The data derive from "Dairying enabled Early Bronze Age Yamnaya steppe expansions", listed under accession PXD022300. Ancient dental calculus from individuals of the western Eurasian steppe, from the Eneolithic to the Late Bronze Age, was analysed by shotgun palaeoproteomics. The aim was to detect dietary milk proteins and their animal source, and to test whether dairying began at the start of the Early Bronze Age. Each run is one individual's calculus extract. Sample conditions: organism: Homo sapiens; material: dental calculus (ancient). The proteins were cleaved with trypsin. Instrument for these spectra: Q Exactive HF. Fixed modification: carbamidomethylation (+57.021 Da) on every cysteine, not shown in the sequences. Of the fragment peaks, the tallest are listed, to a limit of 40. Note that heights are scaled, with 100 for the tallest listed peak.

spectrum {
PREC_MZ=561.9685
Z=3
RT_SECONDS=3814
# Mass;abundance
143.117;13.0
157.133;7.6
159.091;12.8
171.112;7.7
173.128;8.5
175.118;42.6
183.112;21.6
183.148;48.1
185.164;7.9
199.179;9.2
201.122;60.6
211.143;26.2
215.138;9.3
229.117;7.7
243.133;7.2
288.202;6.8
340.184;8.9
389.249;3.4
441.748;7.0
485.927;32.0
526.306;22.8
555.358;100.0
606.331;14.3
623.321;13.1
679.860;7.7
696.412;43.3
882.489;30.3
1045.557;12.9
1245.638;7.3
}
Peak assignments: 175.118 is y1 | 288.202 is y2 | 389.249 is y3 | 526.306 is y4 | 696.412 is y6 | 882.489 is y7 | 441.748 is y7++ | 1045.557 is y8 | 1245.638 is y10 | 623.321 is y10++ | 679.860 is y11++ | 485.927 is y12+++ | 229.117 is b2 | 201.122 is a2 | 143.117 is GI-CO internal | 171.112 is GI internal | 183.148 is PL-CO internal | 211.143 is PL internal | 215.138 is TL internal | 243.133 is LE internal | 340.184 is PLE internal | 159.091 is imm. W
Peptide call: EVPLEAYWGIHTLR
Estimated probability: 99%
Modified residues: none
Formula: C79H118N20O21
Theoretical neutral mass: 1682.8780 Da
Mass error: +3.3 ppm
Intensity explained: 72%
Bond coverage: 10 of 13
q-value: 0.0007
Observed mass: 1682.884 Da